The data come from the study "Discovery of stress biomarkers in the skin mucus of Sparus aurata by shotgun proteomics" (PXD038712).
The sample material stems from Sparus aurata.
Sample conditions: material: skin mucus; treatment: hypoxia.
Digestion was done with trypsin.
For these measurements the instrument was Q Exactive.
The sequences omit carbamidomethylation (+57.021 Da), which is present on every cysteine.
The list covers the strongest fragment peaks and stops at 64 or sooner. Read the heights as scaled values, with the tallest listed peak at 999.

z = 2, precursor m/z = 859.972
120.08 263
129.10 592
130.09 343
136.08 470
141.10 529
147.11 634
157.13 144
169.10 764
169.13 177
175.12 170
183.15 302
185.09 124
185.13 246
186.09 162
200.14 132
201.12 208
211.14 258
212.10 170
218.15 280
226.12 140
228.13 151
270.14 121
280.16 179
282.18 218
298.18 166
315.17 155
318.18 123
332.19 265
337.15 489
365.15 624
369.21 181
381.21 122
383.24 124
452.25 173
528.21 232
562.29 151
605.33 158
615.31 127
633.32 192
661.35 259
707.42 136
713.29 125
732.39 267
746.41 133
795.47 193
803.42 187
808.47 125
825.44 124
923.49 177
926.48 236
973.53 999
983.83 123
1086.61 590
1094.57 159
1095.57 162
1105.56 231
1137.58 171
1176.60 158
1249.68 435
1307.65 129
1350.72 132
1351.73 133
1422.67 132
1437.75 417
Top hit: APISTYILGAAGQETVK
Match confidence: confident, 99%
PTMs: none
Elemental formula: C77H127N19O25
Matched intensity: 59%
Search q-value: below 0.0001
Protein: CWF19-like protein 1 (CWF19L1, A0A671YAG3)
Species: Sparus aurata
Precursor neutral mass: 1717.929 Da
Residues whose order the peaks leave open: A1-P2, L8-G9, G12-V16
Fragment assignments:
120.08 263 ?
129.10 592 y(1)-H2O
130.09 343 y(1)-NH3
136.08 470 imm Y
141.10 529 a(2)
147.11 634 y(1)
157.13 144 ?
169.10 764 b(2)
169.13 177 ?
175.12 170 ?
183.15 302 int(PI-CO)
185.09 124 ?
185.13 246 ?
186.09 162 int(GQ)
200.14 132 ?
201.12 208 int(IS)
211.14 258 int(PI)
212.10 170 ?
218.15 280 ?
226.12 140 ?
228.13 151 ?
270.14 121 ?
280.16 179 int(PIS-H2O)
282.18 218 b(3)
298.18 166 int(PIS)
315.17 155 ?
318.18 123 ?
332.19 265 ?
337.15 489 ?
365.15 624 ?
369.21 181 b(4)
381.21 122 ?
383.24 124 ?
452.25 173 b(5)-H2O
528.21 232 ?
562.29 151 int(PISTY)
605.33 158 a(6)
615.31 127 b(6)-H2O
633.32 192 b(6)
661.35 259 y(6)
707.42 136 ?
713.29 125 ?
732.39 267 y(7)
746.41 133 b(7)
795.47 193 ?
803.42 187 y(8)
808.47 125 ?
825.44 124 ?
923.49 177 ?
926.48 236 ?
973.53 999 y(10)
983.83 123 ?
1086.61 590 y(11)
1094.57 159 ?
1095.57 162 ?
1105.56 231 ?
1137.58 171 ?
1176.60 158 ?
1249.68 435 y(12)
1307.65 129 ?
1350.72 132 y(13)
1351.73 133 y(13) M+1
1422.67 132 ?
1437.75 417 y(14)